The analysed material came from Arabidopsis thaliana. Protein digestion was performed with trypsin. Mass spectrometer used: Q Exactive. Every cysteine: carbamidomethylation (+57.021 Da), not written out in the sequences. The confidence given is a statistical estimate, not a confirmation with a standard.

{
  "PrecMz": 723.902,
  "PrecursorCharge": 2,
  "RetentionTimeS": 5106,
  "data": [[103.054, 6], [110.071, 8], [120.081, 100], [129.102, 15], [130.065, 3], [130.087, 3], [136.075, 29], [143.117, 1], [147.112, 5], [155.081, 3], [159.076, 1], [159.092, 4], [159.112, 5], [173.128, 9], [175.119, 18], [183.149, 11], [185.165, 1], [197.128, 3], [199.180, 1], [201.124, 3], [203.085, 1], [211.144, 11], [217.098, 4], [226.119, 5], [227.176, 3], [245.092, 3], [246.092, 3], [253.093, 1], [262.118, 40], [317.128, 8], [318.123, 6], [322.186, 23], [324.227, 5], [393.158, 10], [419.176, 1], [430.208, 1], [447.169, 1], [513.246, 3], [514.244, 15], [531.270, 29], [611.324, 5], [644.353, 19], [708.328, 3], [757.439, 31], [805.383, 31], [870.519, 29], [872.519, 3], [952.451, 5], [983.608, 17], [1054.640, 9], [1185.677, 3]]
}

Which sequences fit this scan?
FNMALILLPVCR - 0.99

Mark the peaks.
ion	m/z
imm(F)	120.08
y1	175.12
internal LP-28	183.15
internal PV	197.13
internal LI-28	199.18
internal MA	203.09
internal LP	211.14
internal LI	227.18
b2-17	245.09
internal NM	246.09
b2	262.12
internal NMA	317.13
y2-17	318.12
internal LLP	324.23
b3	393.16
internal NMAL	430.21
b4-17	447.17
y4-17	514.24
y4	531.27
y5	644.35
y6	757.44
y7	870.52
y8	983.61
y9	1054.64
y10	1185.68

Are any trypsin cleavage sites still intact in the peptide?
Count: 0.

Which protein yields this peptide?
Respiratory burst oxidase homolog protein B (RBOHB, Q9SBI0), residues 344 to 355 (shared; other genes: 11).